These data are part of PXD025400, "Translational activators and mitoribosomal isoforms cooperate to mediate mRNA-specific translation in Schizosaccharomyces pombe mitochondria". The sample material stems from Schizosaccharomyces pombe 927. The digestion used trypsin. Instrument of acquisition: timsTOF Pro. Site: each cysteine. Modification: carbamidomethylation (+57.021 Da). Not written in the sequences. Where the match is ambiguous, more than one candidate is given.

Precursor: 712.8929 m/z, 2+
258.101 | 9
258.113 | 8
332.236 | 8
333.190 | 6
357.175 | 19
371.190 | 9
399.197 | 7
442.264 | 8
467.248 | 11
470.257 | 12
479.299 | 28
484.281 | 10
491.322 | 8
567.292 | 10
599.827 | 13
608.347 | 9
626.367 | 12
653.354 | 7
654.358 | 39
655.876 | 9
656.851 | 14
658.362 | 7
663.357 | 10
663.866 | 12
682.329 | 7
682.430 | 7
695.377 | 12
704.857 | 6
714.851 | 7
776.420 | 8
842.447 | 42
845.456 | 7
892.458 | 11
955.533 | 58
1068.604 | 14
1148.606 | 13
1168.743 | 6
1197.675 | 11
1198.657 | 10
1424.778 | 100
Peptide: VQELLESFFGKK
Probability correct: 99%
Mods: none | Calculated mass: 1423.7711 Da | Matched intensity: 65% | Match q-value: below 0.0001 | Taxon: Schizosaccharomyces pombe | Order not shown by the fragments: E6-S7, F9-K12
Peaks accounted for: 333.190 -> int(FGK) | 357.175 -> b3 | 371.190 -> int(QEL) | 442.264 -> a4 | 470.257 -> b4 | 479.299 -> y4 | 484.281 -> int(QELL) | 626.367 -> y5 | 654.358 -> y11-H2O^2 | 663.357 -> y11^2 | 695.377 -> y6-H2O | 842.447 -> y7 | 955.533 -> y8 | 1068.604 -> y9 | 1197.675 -> y10 | 1424.778 -> prec